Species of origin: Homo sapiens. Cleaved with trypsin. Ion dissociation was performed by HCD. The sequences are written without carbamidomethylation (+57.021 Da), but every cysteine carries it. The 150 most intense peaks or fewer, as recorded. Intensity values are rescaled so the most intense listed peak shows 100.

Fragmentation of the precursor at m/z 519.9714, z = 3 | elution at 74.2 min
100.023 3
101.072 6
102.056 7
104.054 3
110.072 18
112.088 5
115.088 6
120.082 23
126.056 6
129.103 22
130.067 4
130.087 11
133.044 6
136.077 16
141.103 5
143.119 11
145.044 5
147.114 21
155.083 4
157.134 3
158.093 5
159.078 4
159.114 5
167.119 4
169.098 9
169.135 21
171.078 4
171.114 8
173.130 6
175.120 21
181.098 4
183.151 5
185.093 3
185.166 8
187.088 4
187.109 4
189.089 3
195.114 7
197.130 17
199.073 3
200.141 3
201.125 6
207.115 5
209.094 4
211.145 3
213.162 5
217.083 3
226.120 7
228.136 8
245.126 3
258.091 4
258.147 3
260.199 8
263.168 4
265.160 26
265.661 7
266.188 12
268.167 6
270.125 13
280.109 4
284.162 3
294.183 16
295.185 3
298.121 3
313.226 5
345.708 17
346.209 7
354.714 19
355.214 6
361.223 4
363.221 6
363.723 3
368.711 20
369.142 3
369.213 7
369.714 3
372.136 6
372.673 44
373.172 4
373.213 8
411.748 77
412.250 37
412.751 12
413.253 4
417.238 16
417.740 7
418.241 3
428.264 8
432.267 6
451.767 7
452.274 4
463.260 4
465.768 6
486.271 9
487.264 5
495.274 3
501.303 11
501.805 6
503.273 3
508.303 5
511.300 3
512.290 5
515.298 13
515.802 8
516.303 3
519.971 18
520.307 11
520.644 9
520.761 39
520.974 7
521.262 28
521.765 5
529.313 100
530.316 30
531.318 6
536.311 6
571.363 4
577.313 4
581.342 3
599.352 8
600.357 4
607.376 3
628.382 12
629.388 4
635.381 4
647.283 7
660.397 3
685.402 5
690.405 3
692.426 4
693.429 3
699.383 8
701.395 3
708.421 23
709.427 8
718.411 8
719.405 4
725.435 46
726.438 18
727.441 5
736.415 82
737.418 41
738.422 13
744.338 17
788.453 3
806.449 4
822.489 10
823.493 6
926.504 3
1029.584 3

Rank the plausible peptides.
  ESLRLHPPVPAVSR (99%)

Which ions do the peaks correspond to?
175.120	y1
361.223	y3
529.313	y5
265.160	y5^2
628.382	y6
725.435	y7
363.221	y7^2
822.489	y8
411.748	y8^2
217.083	b2
486.271	b4
599.352	b5
736.415	b6
368.711	b6^2
417.238	b7^2
465.768	b8^2
1029.584	b9
515.298	b9^2
158.093	y1-NH3
245.126	y2-NH3
511.300	y5-H2O
512.290	y5-NH3
199.073	b2-H2O
581.342	b5-H2O
718.411	b6-H2O
102.056	a1
189.089	a2
571.363	a5
708.421	a6
519.971	prec^3
141.103	internal-PA-CO
143.119	internal-AV-CO
159.114	internal-VS-CO
167.119	internal-PP-CO
169.098	internal-PA
169.135	internal-PV-CO
171.114	internal-AV
173.130	internal-SL-CO
187.109	internal-VS
195.114	internal-PP
197.130	internal-PV
201.125	internal-SL
258.147	internal-AVS
268.167	internal-VPA
294.183	internal-PPV
110.072	imm. H
112.088	imm. R-NH3
265.661	y5^2 M+1
295.185	internal-PPV M+1
363.723	y7^2 M+1
369.213	b6^2 M+1
369.714	b6^2 M+2
412.250	y8^2 M+1
412.751	y8^2 M+2
413.253	y8^2 M+3
417.740	b7^2 M+1
418.241	b7^2 M+2
515.802	b9^2 M+1
516.303	b9^2 M+2
520.307	prec^3 M+1
520.644	prec^3 M+2
520.974	prec^3 M+3
530.316	y5 M+1
531.318	y5 M+2
600.357	b5 M+1
629.388	y6 M+1
709.427	a6 M+1
726.438	y7 M+1
727.441	y7 M+2
737.418	b6 M+1
738.422	b6 M+2
823.493	y8 M+1

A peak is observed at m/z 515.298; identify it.
The peak at m/z 515.298 is the ion b9^2, which here means the first 9 residues (ESLRLHPPV), charge 2+.

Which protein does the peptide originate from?
Cytochrome P450 4F3 (CYP4F3, Q08477), residues 387 to 400.

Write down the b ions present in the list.
b2, b4, b5, b6, b7, b8 and b9.

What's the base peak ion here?
m/z 529.313: y5, the last 5 residues (PAVSR), charge 1+.